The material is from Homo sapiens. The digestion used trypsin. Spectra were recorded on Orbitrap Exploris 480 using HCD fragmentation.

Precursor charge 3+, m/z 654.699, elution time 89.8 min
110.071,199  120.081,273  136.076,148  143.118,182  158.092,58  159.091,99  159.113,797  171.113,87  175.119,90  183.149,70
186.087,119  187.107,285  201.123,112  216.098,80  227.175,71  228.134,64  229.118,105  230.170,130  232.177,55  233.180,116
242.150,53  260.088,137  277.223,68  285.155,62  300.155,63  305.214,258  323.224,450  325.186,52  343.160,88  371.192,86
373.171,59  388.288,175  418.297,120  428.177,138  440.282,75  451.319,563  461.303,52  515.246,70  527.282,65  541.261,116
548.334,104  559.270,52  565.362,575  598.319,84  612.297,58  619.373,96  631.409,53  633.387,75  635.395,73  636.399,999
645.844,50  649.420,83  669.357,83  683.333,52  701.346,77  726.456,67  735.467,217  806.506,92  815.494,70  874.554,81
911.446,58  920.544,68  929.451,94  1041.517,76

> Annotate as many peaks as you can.
451.319: y1+; 565.362: y2+; 636.399: y3+; 735.467: y4+; 806.506: y5+; 920.544: y6+; 187.107: b2+; 559.270: b6+; 701.346: b8+; 929.451: b10+; 548.334: y2-NH3+; 619.373: y3-NH3+; 428.177: b5-H2O+; 541.261: b6-H2O+; 612.297: b7-H2O+; 683.333: b8-H2O+; 911.446: b10-H2O+; 159.113: a2+; 143.118: internal GI-CO; 158.092: internal NA-CO; 171.113: internal GI; 186.087: internal NA; 201.123: internal LD-CO; 228.134: internal LN; 229.118: internal LD; 242.150: internal GIA; 260.088: internal SDG; 285.155: internal NAV; 300.155: internal ALD; 343.160: internal DLN; 371.192: internal AALD; 373.171: internal SDGI; 305.214: intact tag

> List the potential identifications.
SVSDGIAALDLNAVANK(+304.21)
Conf.: high, 99%
Other candidates: none

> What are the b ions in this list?
b2, b6, b8 and b10.

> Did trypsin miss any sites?
No missed cleavages.

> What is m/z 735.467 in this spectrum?
m/z 735.467 = y4+; the last 4 residues (VANK), charge 1+.

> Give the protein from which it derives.
Apolipoprotein B-100 (APOB, P04114), residues 3830 to 3846.